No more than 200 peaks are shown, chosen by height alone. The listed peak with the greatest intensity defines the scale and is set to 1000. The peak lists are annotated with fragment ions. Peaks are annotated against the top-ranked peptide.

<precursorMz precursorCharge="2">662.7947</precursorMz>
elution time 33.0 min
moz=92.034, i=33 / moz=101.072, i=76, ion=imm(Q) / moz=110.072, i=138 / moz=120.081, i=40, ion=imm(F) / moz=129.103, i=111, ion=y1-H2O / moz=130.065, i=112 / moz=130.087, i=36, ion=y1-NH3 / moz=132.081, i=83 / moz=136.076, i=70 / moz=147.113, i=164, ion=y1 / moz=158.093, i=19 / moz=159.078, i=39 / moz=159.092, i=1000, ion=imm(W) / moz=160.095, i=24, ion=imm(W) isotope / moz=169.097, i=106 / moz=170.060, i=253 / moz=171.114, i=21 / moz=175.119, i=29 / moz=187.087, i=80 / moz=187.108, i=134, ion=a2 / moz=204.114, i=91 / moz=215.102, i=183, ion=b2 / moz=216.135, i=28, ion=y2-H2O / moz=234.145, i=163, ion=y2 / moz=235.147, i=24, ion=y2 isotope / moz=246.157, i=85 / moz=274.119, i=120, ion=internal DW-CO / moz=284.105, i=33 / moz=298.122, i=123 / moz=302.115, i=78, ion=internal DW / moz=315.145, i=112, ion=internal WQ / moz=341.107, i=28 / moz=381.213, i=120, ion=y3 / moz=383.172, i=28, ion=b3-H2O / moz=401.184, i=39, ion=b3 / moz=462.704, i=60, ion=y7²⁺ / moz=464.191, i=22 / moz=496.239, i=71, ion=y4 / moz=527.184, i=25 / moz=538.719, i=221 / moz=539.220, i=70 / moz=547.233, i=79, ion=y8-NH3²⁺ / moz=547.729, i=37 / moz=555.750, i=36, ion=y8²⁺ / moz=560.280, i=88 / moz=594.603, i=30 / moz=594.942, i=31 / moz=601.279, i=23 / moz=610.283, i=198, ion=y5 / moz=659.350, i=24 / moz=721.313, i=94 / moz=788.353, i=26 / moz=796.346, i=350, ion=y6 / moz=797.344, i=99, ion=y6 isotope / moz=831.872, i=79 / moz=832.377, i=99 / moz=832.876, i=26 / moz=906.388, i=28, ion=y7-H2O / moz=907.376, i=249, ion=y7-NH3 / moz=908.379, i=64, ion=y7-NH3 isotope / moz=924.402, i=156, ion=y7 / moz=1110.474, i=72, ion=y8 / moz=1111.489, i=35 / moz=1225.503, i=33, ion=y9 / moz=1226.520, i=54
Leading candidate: VDWQE[+57.0215]NDFSK
Match confidence: high, 90%
Alternatives: -
Theoretical neutral mass: 1323.5731 Da | Precursor error: +1.3 ppm | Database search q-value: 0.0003 | Protein match: Acetyl-CoA carboxylase 1 (ACACA, Q13085) | Species: Homo sapiens | Neutral mass: 1323.575 Da | Residues whose order the peaks leave open: none

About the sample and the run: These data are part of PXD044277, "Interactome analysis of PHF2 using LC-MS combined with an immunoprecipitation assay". The sample is from Homo sapiens. Recorded for this sample: strain: HepG2; material: cells; genotype: overexpression of Flag/SBP-tagged PHF2; extract: streptavidin affinity pull-down; treatment: bait: Flag/SBP-PHF2. The protease used was trypsin. Instrument = Q Exactive; fragmentation = HCD.